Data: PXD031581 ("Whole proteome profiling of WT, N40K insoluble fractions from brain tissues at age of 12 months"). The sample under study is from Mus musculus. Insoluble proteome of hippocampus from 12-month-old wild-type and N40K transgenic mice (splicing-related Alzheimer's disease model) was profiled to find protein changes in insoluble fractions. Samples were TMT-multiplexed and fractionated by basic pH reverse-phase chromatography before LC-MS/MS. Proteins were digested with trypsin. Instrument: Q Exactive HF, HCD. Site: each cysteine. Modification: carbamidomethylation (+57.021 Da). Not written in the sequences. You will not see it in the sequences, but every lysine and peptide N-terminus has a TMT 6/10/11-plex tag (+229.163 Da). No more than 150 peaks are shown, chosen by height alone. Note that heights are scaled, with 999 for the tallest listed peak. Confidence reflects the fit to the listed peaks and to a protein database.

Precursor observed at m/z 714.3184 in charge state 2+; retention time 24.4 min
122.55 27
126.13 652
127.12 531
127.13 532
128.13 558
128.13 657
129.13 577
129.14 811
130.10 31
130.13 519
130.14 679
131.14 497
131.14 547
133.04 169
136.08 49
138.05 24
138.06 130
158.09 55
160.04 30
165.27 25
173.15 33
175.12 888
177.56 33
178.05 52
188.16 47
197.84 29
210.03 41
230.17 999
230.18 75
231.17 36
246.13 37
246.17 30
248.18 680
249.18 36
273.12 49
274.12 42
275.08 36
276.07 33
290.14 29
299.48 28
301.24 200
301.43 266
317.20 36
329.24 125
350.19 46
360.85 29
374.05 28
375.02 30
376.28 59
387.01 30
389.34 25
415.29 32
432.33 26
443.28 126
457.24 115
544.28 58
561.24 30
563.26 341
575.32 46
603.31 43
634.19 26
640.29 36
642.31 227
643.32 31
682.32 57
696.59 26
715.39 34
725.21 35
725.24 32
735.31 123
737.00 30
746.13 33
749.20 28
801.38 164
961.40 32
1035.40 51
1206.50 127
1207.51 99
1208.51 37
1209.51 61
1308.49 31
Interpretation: VNCM[+15.9949]DCLDR
How sure: confident, 99%
Other possibilities: nothing close
Modified residues: oxidation on M4; Molecular formula: C52[13C]4H95N16[15N]O20S3; Theoretical neutral mass: 1426.6206 Da; Precursor error: +1.2 ppm; Bond coverage: 6 of 8; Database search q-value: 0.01; Source protein: Phosphatidylinositide phosphatase SAC2 (Inpp5f, Q8CDA1); Taxon: Mus musculus
Ions assigned:
126.13 reporter ion
127.12 reporter ion
127.13 reporter ion
128.13 reporter ion
128.13 reporter ion
129.13 reporter ion
129.14 reporter ion
130.13 reporter ion
130.14 reporter ion
131.14 reporter ion
131.14 reporter ion
133.04 imm(C(cam))
158.09 y1-NH3
175.12 y1
230.17 whole tag
231.17 whole tag isotope
273.12 y2-NH3
290.14 y2
301.24 a1
329.24 b1
415.29 a2
443.28 b2
563.26 y4
575.32 a3
603.31 b3
682.32 parent-CH4SO++
801.38 b5-CH4SO
961.40 b6-CH4SO
1035.40 y8-CH4SO